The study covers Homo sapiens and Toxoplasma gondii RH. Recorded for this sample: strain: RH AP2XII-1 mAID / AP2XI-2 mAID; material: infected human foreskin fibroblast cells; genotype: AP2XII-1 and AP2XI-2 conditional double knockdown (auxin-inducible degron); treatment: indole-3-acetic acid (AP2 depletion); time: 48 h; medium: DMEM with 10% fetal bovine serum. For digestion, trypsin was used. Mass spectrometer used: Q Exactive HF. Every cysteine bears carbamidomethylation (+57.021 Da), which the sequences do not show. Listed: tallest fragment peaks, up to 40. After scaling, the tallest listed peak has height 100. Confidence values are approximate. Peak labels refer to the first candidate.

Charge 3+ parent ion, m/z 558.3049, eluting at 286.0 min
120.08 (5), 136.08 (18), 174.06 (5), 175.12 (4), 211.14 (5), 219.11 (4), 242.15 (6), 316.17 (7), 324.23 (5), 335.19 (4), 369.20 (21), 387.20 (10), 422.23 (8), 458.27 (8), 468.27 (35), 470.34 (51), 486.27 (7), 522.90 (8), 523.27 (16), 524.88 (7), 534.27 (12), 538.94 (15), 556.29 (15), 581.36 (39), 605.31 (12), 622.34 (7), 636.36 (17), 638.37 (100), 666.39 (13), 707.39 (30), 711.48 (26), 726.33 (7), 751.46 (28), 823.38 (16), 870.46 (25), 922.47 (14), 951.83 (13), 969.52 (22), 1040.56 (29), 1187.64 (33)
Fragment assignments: 175.12 y1 | 369.20 y3 | 468.27 y4 | 638.37 y6 | 751.46 y7 | 969.52 y8 | 1040.56 y9 | 1187.64 y10 | 486.27 b5 | 219.11 internal-AF | 316.17 internal-PAF | 387.20 internal-PAFA | 534.27 internal-PAFAF | 605.31 internal-PAFAFA | 120.08 immonium F
Likeliest peptide: VPAFAFAW[+31.9898]LGLVGHR (90%)
Modifications: dioxidation on W8
Molecular formula: C81H117N21O18
Calculated mass: 1671.8885 Da
Precursor mass error: +2.6 ppm
Matched intensity: 46%
Cleavages seen: 8 of 14
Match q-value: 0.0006